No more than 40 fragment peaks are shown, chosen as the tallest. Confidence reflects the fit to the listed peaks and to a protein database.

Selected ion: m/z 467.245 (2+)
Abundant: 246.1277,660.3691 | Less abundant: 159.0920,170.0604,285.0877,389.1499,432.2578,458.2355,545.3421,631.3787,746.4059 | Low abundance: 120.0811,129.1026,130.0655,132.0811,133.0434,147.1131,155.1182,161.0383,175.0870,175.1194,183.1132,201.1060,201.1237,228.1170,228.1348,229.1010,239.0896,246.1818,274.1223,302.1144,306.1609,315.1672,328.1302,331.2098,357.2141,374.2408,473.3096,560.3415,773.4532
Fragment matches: 175.1194 y1, 331.2098 y3, 432.2578 y4, 545.3421 y5, 660.3691 y6, 773.4532 y7, 274.1223 b2, 389.1499 b3, 133.0434 a1, 246.1277 a2, 458.2355 precursor-H2O 2+
Sequence: C(cam)IDITGVR
ID confidence: near certain, 99%
Alternatives: none close
Mods: carbamidomethylation on C1
Chemical formula: C38H68N12O13S
Backbone bonds with an ion: 6 of 7
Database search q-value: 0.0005
Source protein: Vesicular integral-membrane protein VIP36 (LMAN2, Q12907)
Position in protein: 239-246
Taxon: Homo sapiens

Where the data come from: The sample analysed here came from Homo sapiens. The study asks whether a non-polymerizing form of uromodulin that keeps the external hydrophobic patch (THP+EHP) exists in urine and serum. Uromodulin was immunoprecipitated from human urine (after removing polymerizing THP) or from serum and digested with trypsin or chymotrypsin to map its C terminus by LC-MS/MS with different fragmentation modes. Experimental condition: method: Orbitrap Fusion Lumos, trypsin digest, EThcD. Cleaved with trypsin. Frag. method: HCD.